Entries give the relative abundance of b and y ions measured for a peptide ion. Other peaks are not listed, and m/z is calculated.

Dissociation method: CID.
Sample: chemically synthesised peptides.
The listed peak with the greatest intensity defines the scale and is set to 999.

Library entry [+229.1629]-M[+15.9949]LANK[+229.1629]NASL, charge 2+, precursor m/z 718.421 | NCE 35
{377.2056, 250} [b(1)]
{490.2897, 160} [b(2)]
{516.8174, 230} [b(5)(2+)]
{530.3217, 30} [y(8)(2+)]
{561.3268, 150} [b(3)]
{573.8389, 460} [b(6)(2+)]
{609.3575, 999} [b(7)(2+)]
{652.8735, 879} [b(8)(2+)]
{675.3697, 110} [b(4)]
{761.4719, 190} [y(5)]
{875.5148, 390} [y(6)]
{946.5519, 450} [y(7)]
{1032.6276, 30} [b(5)]
{1059.6360, 500} [y(8)]
{1146.6705, 10} [b(6)]
{1217.7076, 210} [b(7)]

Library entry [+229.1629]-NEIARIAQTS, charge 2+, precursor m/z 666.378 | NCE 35
{207.0975, 20} [y(2)]
{335.1561, 20} [y(3)]
{344.2131, 150} [b(1)]
{373.7114, 10} [y(7)(2+)]
{406.1932, 10} [y(4)]
{407.2426, 220} [b(5)(2+)]
{430.2534, 20} [y(8)(2+)]
{463.7847, 130} [b(6)(2+)]
{473.2557, 370} [b(2)]
{494.7747, 20} [y(9)(2+)]
{499.3032, 120} [b(7)(2+)]
{519.2773, 60} [y(5)]
{563.3325, 929} [b(8)(2+)]
{586.3398, 280} [b(3)]
{613.8564, 999} [b(9)(2+)]
{675.3784, 50} [y(6)]
{746.4155, 140} [y(7)]
{813.4780, 40} [b(5)]
{859.4996, 330} [y(8)]
{926.5621, 30} [b(6)]
{988.5422, 140} [y(9)]
{997.5992, 60} [b(7)]
{1125.6577, 140} [b(8)]

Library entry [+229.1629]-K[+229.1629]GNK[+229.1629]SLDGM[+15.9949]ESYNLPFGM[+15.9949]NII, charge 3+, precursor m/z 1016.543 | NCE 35
{563.2858, 40} [y(5)]
{587.4281, 20} [b(1)]
{658.4369, 30} [b(6)(2+)]
{710.3542, 30} [y(6)]
{715.9504, 300} [b(7)(2+)]
{744.4611, 20} [b(8)(2+)]
{807.4069, 210} [y(7)]
{817.9788, 20} [b(9)(2+)]
{882.5001, 60} [b(10)(2+)]
{920.4910, 50} [y(8)]
{926.0161, 70} [b(11)(2+)]
{1064.5692, 180} [b(13)(2+)]
{1121.1112, 999} [b(14)(2+)]
{1169.6377, 10} [b(15)(2+)]
{1243.1719, 170} [b(16)(2+)]
{1271.6826, 50} [b(17)(2+)]
{1345.2003, 20} [b(18)(2+)]
{1402.2217, 20} [b(19)(2+)]
{1430.8934, 40} [b(7)]
{1617.7288, 20} [y(14)]

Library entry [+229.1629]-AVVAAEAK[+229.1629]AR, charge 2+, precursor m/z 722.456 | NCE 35
{246.1561, 30} [y(2)]
{301.2073, 430} [b(1)]
{400.2757, 609} [b(2)]
{402.2505, 10} [y(5)(2+)]
{473.2876, 20} [y(7)(2+)]
{499.3441, 519} [b(3)]
{522.8218, 30} [y(8)(2+)]
{570.3813, 370} [b(4)]
{572.3560, 80} [y(9)(2+)]
{599.8817, 230} [b(8)(2+)]
{603.4139, 330} [y(3)]
{635.4002, 230} [b(9)(2+)]
{641.4184, 240} [b(5)]
{674.4510, 999} [y(4)]
{770.4610, 380} [b(6)]
{803.4937, 210} [y(5)]
{841.4981, 60} [b(7)]
{874.5308, 370} [y(6)]
{945.5679, 659} [y(7)]
{1044.6364, 749} [y(8)]
{1143.7047, 410} [y(9)]
{1198.7560, 70} [b(8)]
{1269.7931, 190} [b(9)]

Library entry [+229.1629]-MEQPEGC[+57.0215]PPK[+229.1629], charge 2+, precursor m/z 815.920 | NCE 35
{361.2107, 170} [b(1)]
{376.2757, 509} [y(1)]
{473.3285, 170} [y(2)]
{490.2533, 500} [b(2)]
{507.2680, 100} [y(7)(2+)]
{570.3813, 989} [y(3)]
{571.2973, 290} [y(8)(2+)]
{618.3119, 919} [b(3)]
{635.8186, 20} [y(9)(2+)]
{715.3646, 30} [b(4)]
{730.4119, 110} [y(4)]
{787.4333, 400} [y(5)]
{844.4072, 350} [b(5)]
{901.4287, 120} [b(6)]
{916.4760, 70} [y(6)]
{1013.5287, 999} [y(7)]
{1061.4594, 709} [b(7)]
{1141.5873, 140} [y(8)]
{1158.5121, 60} [b(8)]
{1255.5648, 10} [b(9)]
{1270.6299, 140} [y(9)]

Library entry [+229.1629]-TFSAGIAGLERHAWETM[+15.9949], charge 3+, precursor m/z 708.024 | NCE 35
{267.1009, 114} [y(2)]
{331.2179, 14} [b(1)]
{396.1435, 29} [y(3)]
{473.7136, 57} [y(7)(2+)]
{538.2349, 14} [y(8)(2+)]
{565.3184, 57} [b(3)]
{582.2228, 214} [y(4)]
{594.7770, 57} [y(9)(2+)]
{623.2877, 71} [y(10)(2+)]
{636.3555, 100} [b(4)]
{653.2599, 614} [y(5)]
{658.8062, 228} [y(11)(2+)]
{666.8773, 257} [b(11)(2+)]
{693.3769, 500} [b(5)]
{715.3483, 14} [y(12)(2+)]
{735.4067, 285} [b(12)(2+)]
{743.8590, 29} [y(13)(2+)]
{770.9253, 999} [b(13)(2+)]
{779.3776, 14} [y(14)(2+)]
{790.3188, 71} [y(6)]
{806.4610, 86} [b(6)]
{822.8936, 43} [y(15)(2+)]
{863.9650, 385} [b(14)(2+)]
{877.4981, 71} [b(7)]
{896.4278, 29} [y(16)(2+)]
{928.4863, 814} [b(15)(2+)]
{934.5195, 43} [b(8)]
{946.4200, 100} [y(7)]
{979.0101, 86} [b(16)(2+)]
{1075.4625, 29} [y(8)]
{1176.6462, 43} [b(10)]
{1245.5681, 29} [y(10)]
{1316.6052, 14} [y(11)]

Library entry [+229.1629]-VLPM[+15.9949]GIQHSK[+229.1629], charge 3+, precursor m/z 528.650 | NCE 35
{300.6870, 400} [y(3)(2+)]
{329.2386, 67} [b(1)]
{376.2757, 333} [y(1)]
{442.3227, 333} [b(2)]
{463.3078, 999} [y(2)]
{539.3754, 67} [b(3)]
{561.3206, 266} [b(8)(2+)]
{571.8131, 133} [y(8)(2+)]
{600.3667, 799} [y(3)]
{604.8366, 200} [b(9)(2+)]
{628.3552, 67} [y(9)(2+)]
{686.4108, 200} [b(4)]
{728.4252, 200} [y(4)]
{743.4323, 400} [b(5)]
{856.5164, 200} [b(6)]
{984.5750, 200} [b(7)]

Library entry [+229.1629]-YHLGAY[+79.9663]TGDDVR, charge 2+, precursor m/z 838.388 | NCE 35
{274.1874, 559} [y(2)]
{389.2143, 130} [y(3)]
{393.2336, 150} [b(1)]
{488.6922, 30} [y(8)(2+)]
{504.2412, 20} [y(4)]
{517.2029, 20} [y(9)(2+)]
{530.2924, 250} [b(2)]
{561.2627, 30} [y(5)]
{642.2744, 50} [y(11)(2+)]
{643.3765, 290} [b(3)]
{644.2841, 110} [b(9)(2+)]
{662.3104, 70} [y(6)]
{700.3979, 70} [b(4)]
{701.7975, 110} [b(10)(2+)]
{751.3317, 50} [b(11)(2+)]
{771.4351, 120} [b(5)]
{905.3400, 80} [y(7)]
{976.3772, 50} [y(8)]
{1014.4647, 60} [b(6)]
{1033.3987, 350} [y(9)]
{1115.5125, 20} [b(7)]
{1146.4827, 150} [y(10)]
{1172.5339, 30} [b(8)]
{1283.5416, 150} [y(11)]
{1287.5608, 300} [b(9)]
{1402.5878, 999} [b(10)]
{1501.6562, 100} [b(11)]

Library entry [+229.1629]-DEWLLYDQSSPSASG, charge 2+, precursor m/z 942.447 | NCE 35
{345.1971, 62} [b(1)]
{418.1932, 229} [y(5)]
{474.2397, 62} [b(2)]
{505.2253, 83} [y(6)]
{592.2573, 62} [y(7)]
{660.3190, 83} [b(3)]
{720.3159, 187} [y(8)]
{773.4031, 312} [b(4)]
{835.3428, 291} [y(9)]
{886.4872, 999} [b(5)]
{998.4061, 208} [y(10)]
{1049.5505, 520} [b(6)]
{1111.4902, 166} [y(11)]
{1164.5775, 83} [b(7)]
{1224.5742, 42} [y(12)]
{1292.6360, 146} [b(8)]
{1379.6681, 146} [b(9)]
{1410.6536, 21} [y(13)]
{1466.7001, 479} [b(10)]
{1539.6962, 42} [y(14)]

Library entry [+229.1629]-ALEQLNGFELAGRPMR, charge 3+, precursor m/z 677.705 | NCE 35
{301.2073, 235} [b(1)]
{306.1594, 39} [y(2)]
{344.1896, 215} [y(6)(2+)]
{400.7316, 274} [y(7)(2+)]
{403.2122, 353} [y(3)]
{414.2914, 235} [b(2)]
{465.2529, 39} [y(8)(2+)]
{538.7871, 137} [y(9)(2+)]
{543.3340, 725} [b(3)]
{559.3133, 78} [y(4)]
{567.2979, 176} [y(10)(2+)]
{616.3348, 333} [y(5)]
{624.3193, 118} [y(11)(2+)]
{671.3926, 959} [b(4)]
{687.3719, 39} [y(6)]
{744.8906, 509} [y(13)(2+)]
{784.4766, 392} [b(5)]
{800.4559, 333} [y(7)]
{809.4119, 118} [y(14)(2+)]
{814.9515, 685} [b(13)(2+)]
{863.4779, 20} [b(14)(2+)]
{865.9540, 646} [y(15)(2+)]
{898.5195, 235} [b(6)]
{928.9982, 999} [b(15)(2+)]
{929.4985, 607} [y(8)]
{955.5410, 274} [b(7)]
{1076.5670, 39} [y(9)]
{1102.6094, 59} [b(8)]
{1231.6520, 157} [b(9)]
{1344.7361, 39} [b(10)]
{1360.7155, 20} [y(12)]
{1415.7732, 20} [b(11)]
{1472.7947, 39} [b(12)]

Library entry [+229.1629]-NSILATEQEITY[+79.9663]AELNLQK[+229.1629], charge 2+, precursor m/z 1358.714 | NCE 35
{431.2452, 90} [b(2)]
{504.3343, 280} [y(2)]
{544.3292, 290} [b(3)]
{617.4184, 290} [y(3)]
{657.4133, 699} [b(4)]
{728.4504, 639} [b(5)]
{731.4613, 420} [y(4)]
{815.9182, 60} [y(11)(2+)]
{829.4981, 320} [b(6)]
{844.5453, 430} [y(5)]
{879.9474, 50} [y(12)(2+)]
{944.4688, 110} [y(13)(2+)]
{958.5406, 370} [b(7)]
{973.5880, 460} [y(6)]
{994.9926, 50} [y(14)(2+)]
{1030.5111, 20} [y(15)(2+)]
{1044.6251, 699} [y(7)]
{1086.5992, 769} [b(8)]
{1143.5952, 130} [y(17)(2+)]
{1187.1112, 100} [y(18)(2+)]
{1215.6418, 909} [b(9)]
{1287.6548, 579} [y(8)]
{1328.7260, 999} [b(10)]
{1388.7024, 490} [y(9)]
{1429.7736, 280} [b(11)]
{1501.7865, 480} [y(10)]
{1630.8291, 100} [y(11)]
{1672.8032, 110} [b(12)]
{1743.8403, 160} [b(13)]
{1758.8877, 50} [y(12)]
{1872.8829, 280} [b(14)]
{1887.9303, 60} [y(13)]
{1985.9670, 240} [b(15)]
{1988.9779, 290} [y(14)]

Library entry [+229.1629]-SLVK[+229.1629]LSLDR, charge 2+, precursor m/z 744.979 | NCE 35
{290.1459, 30} [y(2)]
{317.2022, 50} [b(1)]
{403.2299, 30} [y(3)]
{430.2863, 50} [b(2)]
{443.8099, 50} [b(4)(2+)]
{490.2620, 70} [y(4)]
{500.3520, 60} [b(5)(2+)]
{529.3547, 70} [b(3)]
{530.3398, 60} [y(7)(2+)]
{543.8680, 70} [b(6)(2+)]
{586.8818, 80} [y(8)(2+)]
{600.4100, 60} [b(7)(2+)]
{603.3461, 120} [y(5)]
{657.9235, 999} [b(8)(2+)]
{886.6126, 70} [b(4)]
{960.6039, 80} [y(6)]
{999.6967, 80} [b(5)]
{1059.6724, 70} [y(7)]
{1086.7288, 50} [b(6)]
{1172.7565, 50} [y(8)]
{1199.8127, 30} [b(7)]
{1314.8397, 959} [b(8)]

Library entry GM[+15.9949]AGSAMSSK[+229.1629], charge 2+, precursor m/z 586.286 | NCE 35
{205.0641, 32} [b(2)]
{276.1013, 85} [b(3)]
{333.1227, 11} [b(4)]
{376.2757, 691} [y(1)]
{420.1548, 181} [b(5)]
{448.7391, 96} [y(7)(2+)]
{463.3078, 606} [y(2)]
{484.2576, 308} [y(8)(2+)]
{491.1919, 489} [b(6)]
{550.3398, 999} [y(3)]
{557.7753, 595} [y(9)(2+)]
{622.2324, 234} [b(7)]
{681.3802, 659} [y(4)]
{709.2643, 149} [b(8)]
{752.4174, 361} [y(5)]
{796.2964, 128} [b(9)]
{839.4494, 42} [y(6)]
{896.4709, 223} [y(7)]
{967.5080, 85} [y(8)]